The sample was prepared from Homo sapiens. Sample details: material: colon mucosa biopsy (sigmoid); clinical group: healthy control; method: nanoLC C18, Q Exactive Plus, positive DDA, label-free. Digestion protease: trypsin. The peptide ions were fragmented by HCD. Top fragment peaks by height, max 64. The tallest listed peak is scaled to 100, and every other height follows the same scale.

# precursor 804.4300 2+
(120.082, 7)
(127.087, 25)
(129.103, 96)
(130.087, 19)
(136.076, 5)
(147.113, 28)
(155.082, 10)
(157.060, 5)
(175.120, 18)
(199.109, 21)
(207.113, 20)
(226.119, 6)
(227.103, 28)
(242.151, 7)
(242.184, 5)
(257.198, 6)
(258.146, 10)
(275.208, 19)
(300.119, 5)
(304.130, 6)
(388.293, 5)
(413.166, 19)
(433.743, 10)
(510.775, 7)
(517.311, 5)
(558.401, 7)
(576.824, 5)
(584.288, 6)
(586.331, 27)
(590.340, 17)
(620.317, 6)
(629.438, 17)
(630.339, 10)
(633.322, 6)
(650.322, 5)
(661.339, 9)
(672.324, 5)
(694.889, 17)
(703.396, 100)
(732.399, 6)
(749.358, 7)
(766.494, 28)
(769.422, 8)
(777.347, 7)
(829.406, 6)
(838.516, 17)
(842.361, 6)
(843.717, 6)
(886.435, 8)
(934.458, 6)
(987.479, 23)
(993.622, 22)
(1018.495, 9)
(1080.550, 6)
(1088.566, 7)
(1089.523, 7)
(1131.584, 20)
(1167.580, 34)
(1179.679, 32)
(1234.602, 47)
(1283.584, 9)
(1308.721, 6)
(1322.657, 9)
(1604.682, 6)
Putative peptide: SDPEGENIHAGLLKK [almost certain]
Monoisotopic mass: 1606.8315 Da
Mass error: +8.7 ppm
Share of listed intensity explained: 47%
Protein's organism: Homo sapiens
Observed mass: 1606.845 Da
Fragment matches: {"y(1)+": 147.113, "y(2)+": 275.208, "y(3)+": 388.293, "y(5)+": 558.401, "y(6)+": 629.438, "y(7)+": 766.494, "y(9)+": 993.622, "y(11)+": 1179.679, "y(11)++": 590.340, "y(12)+": 1308.721, "y(13)++": 703.396, "b(3)+": 300.119, "b(8)+": 842.361, "y(1)-H2O+": 129.103, "y(1)-NH3+": 130.087, "y(2)-H2O+": 257.198, "y(13)-NH3++": 694.889, "int AGL": 242.151, "int PEGE": 413.166}